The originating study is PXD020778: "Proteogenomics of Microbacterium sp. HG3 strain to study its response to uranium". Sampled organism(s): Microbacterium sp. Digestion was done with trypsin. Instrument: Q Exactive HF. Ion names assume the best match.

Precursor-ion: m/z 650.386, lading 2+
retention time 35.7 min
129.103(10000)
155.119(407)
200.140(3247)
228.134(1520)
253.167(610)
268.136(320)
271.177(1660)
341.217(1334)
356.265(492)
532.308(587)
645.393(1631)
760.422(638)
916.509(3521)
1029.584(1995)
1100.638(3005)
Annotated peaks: 532.308 y6, 645.393 y7, 760.422 y8, 916.509 y10, 1029.584 y11, 1100.638 y12, 200.140 b2, 271.177 b3, 129.103 y1-H2O, 253.167 b3-H2O, 228.134 int(IGG), 341.217 int(AIGV)
First choice: AKAIGVDIGGTGIK
Match confidence: 0.90
Modifications: none; Chemical formula: C57H102N16O18; Share of listed intensity explained: 96%; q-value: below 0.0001; Precursor neutral mass: 1298.757 Da; Order taken from the database: A1-K2, G5-V6, G9-K14